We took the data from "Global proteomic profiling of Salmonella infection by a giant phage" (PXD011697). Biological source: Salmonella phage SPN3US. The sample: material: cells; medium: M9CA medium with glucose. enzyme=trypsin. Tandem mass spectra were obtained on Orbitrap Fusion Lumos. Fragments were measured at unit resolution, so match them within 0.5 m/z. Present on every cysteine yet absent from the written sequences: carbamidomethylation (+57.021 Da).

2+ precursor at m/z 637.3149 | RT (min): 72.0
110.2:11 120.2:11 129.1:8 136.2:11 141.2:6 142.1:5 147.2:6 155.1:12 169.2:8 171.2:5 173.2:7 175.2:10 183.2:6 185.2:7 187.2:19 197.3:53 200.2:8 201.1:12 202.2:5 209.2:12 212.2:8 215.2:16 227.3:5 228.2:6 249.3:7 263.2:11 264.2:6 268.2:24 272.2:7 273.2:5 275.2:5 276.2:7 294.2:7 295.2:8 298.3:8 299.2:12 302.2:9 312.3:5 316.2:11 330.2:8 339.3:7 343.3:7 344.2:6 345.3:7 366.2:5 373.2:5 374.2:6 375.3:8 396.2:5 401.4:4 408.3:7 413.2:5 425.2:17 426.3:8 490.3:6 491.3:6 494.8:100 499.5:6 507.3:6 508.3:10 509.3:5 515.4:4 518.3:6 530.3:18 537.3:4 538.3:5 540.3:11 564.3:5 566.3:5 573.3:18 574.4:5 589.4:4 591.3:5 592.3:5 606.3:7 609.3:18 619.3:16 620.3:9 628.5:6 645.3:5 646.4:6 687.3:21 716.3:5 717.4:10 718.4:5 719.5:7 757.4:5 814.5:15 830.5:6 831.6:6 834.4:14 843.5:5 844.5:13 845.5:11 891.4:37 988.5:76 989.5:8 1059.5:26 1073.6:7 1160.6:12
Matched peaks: imm. F 120.2 | imm. Y 136.2 | y1 175.2 | a2 187.2 | b2-H2O 197.3 | b2 215.2 | b3-H2O 268.2 | y3-NH3 408.3 | y3 425.2 | y8^2 494.8 | y9^2 530.3 | y4 540.3 | y5 687.3 | b7-H2O 716.3 | y6 834.4 | y7 891.4 | y8 988.5 | y8 isotope 989.5 | y9 1059.5 | y10 1160.6
Proposed sequence: ITAPGFFDYSR (99%)
Elemental formula: C60H84N14O17; Error: +1.1 ppm; Bonds covered: 9 of 10; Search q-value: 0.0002